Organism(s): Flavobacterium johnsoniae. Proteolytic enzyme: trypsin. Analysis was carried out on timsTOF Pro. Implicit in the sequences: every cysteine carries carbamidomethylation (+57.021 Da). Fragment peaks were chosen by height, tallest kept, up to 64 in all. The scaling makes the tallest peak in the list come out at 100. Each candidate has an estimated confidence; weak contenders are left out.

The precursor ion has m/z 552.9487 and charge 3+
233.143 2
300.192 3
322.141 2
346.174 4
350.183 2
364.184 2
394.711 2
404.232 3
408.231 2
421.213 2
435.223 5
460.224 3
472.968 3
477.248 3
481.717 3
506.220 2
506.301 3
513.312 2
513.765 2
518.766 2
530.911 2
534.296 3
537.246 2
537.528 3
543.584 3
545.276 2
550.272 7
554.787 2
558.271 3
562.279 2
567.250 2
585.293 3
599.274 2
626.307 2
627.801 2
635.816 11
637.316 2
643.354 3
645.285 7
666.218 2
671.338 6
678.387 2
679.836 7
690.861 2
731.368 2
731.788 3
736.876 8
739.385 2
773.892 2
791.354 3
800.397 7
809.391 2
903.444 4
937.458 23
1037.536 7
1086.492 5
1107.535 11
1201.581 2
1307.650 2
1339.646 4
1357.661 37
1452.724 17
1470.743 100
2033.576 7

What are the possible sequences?
SVLSYAVHSYFQQK - high

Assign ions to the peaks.
300.192 is b3 | 322.141 is int(SYA) | 421.213 is int(SYAV) | 435.223 is int(LSYA) | 460.224 is y7-H2O^2 | 518.766 is y8^2 | 545.276 is b10-H2O^2 | 635.816 is y10^2 | 800.397 is y6 | 937.458 is y7 | 1339.646 is y11-H2O | 1357.661 is y11 | 1452.724 is y12-H2O | 1470.743 is y12

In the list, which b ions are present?
b3.

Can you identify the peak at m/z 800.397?
m/z: 800.397 | Ion: y6 | Description: the last 6 residues (SYFQQK), charge 1+

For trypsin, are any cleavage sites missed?
None.

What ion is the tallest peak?
Assignment for m/z 1470.743: y12, i.e. the last 12 residues (LSYAVHSYFQQK), charge 1+.